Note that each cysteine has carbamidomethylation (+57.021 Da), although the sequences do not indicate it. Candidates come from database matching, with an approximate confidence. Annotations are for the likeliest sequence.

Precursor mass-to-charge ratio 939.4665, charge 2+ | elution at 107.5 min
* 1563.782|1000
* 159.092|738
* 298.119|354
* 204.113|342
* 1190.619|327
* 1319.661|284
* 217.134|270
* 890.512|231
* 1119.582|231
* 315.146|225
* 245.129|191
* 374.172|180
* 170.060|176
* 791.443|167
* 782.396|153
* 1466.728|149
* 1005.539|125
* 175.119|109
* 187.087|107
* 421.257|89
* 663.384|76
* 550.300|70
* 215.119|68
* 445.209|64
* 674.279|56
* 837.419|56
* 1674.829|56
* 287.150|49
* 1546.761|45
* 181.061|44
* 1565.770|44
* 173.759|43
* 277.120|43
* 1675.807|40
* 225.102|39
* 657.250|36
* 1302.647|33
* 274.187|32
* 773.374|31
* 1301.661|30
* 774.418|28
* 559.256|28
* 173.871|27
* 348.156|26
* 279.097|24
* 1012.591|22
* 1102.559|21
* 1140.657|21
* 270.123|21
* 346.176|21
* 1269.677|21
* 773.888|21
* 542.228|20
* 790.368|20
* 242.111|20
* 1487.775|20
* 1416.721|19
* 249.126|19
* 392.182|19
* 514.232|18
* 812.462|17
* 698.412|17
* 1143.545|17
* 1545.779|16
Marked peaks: 175.119 [y1] | 274.187 [y2] | 421.257 [y3] | 550.300 [y4] | 663.384 [y5] | 791.443 [y6] | 890.512 [y7] | 1005.539 [y8] | 1119.582 [y9] | 1190.619 [y10] | 1319.661 [y11] | 1466.728 [y12] | 1563.782 [y13] | 782.396 [y13++] | 315.146 [b2] | 774.418 [y6-NH3] | 1102.559 [y9-NH3] | 1301.661 [y11-H2O] | 1545.779 [y13-H2O] | 1546.761 [y13-NH3] | 773.888 [y13-NH3++] | 1674.829 [y14-NH3] | 837.419 [y14-H2O++] | 298.119 [b2-NH3] | 287.150 [a2] | 217.134 [PF-CO internal] | 245.129 [PF internal] | 249.126 [FE-CO internal] | 277.120 [FE internal] | 348.156 [FEA internal] | 374.172 [PFE internal] | 445.209 [PFEA internal] | 559.256 [PFEAN internal] | 674.279 [PFEAND internal] | 159.092 [W immonium]
Best candidate: WQPFEANDVQLEFVR (0.99)
Modified residues: none; Formula: C87H124N22O25; Error: +4.1 ppm; Bonds covered: 13 of 14; Protein match: Dolichyl-diphosphooligosaccharide--protein glycosyltransferase 48 kDa subunit (778504, A0FDQ5); Organism: Bombyx mori; Order taken from the database: W1-Q2

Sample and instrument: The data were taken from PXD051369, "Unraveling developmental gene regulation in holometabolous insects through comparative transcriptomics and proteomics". Sample from Bombyx mori. Proteolytic enzyme: trypsin. Instrument = Orbitrap Exploris 480; fragmentation = HCD.